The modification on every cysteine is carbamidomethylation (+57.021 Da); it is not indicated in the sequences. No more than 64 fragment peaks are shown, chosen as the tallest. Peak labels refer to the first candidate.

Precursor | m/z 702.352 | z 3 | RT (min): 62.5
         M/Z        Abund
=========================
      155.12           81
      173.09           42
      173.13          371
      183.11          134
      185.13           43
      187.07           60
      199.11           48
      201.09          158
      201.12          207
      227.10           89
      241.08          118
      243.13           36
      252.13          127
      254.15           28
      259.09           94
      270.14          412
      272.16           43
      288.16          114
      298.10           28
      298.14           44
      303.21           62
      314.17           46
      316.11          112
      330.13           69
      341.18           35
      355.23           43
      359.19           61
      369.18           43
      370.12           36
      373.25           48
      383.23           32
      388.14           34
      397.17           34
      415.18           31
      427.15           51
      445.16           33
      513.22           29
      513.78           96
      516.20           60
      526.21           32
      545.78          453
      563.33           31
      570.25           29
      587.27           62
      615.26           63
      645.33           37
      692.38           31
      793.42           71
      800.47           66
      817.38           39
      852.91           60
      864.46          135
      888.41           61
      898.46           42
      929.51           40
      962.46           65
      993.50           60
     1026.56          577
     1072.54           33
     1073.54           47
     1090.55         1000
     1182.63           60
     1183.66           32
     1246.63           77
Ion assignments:
173.09  internal AT
173.13  a(2)
183.11  b(2)-H2O
185.13  internal IA
187.07  internal EG
199.11  internal PE-CO
201.09  internal AE
201.12  b(2)
227.10  internal PE
241.08  internal EE-H2O
254.15  internal GVP
259.09  internal EE
270.14  b(3)-H2O
272.16  internal SIA
288.16  b(3)
298.10  internal EEG-H2O
298.14  internal PEA
303.21  y(2)
314.17  internal IAE
316.11  internal EEG
330.13  internal AEE
359.19  internal SSIA
370.12  internal EEE-H2O
383.23  b(4)-H2O
388.14  internal EEE
415.18  internal EEGV
445.16  internal EEEG
513.78  y(9)-CH4SO²⁺
545.78  y(9)²⁺
563.33  y(4)
692.38  y(5)
793.42  y(6)
800.47  y(7)-CH4SO
817.38  y(14)²⁺
852.91  y(15)²⁺
864.46  y(7)
929.51  y(8)-CH4SO
993.50  y(8)
1026.56  y(9)-CH4SO
1072.54  y(9)-H2O
1073.54  y(9)-NH3
1090.55  y(9)
1246.63  y(11)
Call: LSSIAEEEGVPEATEM(+15.99)IRK (99%)
Modifications: oxidation on M16
Chemical formula: C88H149N23O34S
Monoisotopic mass: 2104.0358 Da
Backbone bonds with an ion: 12 of 18
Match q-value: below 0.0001
Species: Cupriavidus metallidurans
Order taken from the database: L1-S2, G9-V10, M16-I17, R18-K19

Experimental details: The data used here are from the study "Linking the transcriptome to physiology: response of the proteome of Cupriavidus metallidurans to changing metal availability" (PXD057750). Source species: Cupriavidus metallidurans CH34. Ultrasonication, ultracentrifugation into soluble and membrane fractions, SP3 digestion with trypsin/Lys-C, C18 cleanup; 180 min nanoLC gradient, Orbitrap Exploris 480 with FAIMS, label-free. The sample: medium: Tris-buffered mineral salt medium with sodium gluconate. enzyme=trypsin. Precursors were fragmented using HCD; instrument: Orbitrap Exploris 480.